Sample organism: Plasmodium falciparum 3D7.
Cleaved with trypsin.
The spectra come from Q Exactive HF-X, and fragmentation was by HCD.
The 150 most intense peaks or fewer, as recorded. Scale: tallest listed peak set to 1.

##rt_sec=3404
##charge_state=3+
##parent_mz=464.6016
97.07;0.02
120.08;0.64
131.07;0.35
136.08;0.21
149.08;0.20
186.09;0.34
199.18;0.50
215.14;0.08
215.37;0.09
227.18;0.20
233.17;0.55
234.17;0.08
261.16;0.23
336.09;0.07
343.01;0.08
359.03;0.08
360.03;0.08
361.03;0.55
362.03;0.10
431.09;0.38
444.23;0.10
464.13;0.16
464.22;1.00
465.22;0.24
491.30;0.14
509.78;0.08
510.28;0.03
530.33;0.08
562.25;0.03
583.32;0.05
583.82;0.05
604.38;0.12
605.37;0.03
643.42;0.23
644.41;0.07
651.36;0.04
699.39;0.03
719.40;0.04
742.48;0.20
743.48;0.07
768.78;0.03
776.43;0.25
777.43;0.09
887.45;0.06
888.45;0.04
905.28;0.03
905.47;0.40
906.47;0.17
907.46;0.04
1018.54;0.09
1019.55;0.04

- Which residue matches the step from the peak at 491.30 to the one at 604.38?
  The gap is 113.08, which matches leucine or isoleucine (L/I), residue mass 113.08.

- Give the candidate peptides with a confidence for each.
  ILFLEGDISTKR (99%)

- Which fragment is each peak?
  immonium F = 120.08; a2 = 199.18; b2 = 227.18; y8-H2O++ = 444.23; y4 = 491.30; y9++ = 509.78; y9++ M+1 = 510.28; y10++ = 583.32; y10++ M+1 = 583.82; y5 = 604.38; y6 = 719.40; y7 = 776.43; y7 M+1 = 777.43; y8-H2O = 887.45; y8-H2O M+1 = 888.45; y8 = 905.47; y8 M+1 = 906.47; y9 = 1018.54; y9 M+1 = 1019.55

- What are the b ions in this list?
  b2.

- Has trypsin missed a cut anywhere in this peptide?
  1 skipped, after K11.

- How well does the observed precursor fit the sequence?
  A theoretical m/z of 464.6013 puts the error at +0.7 ppm.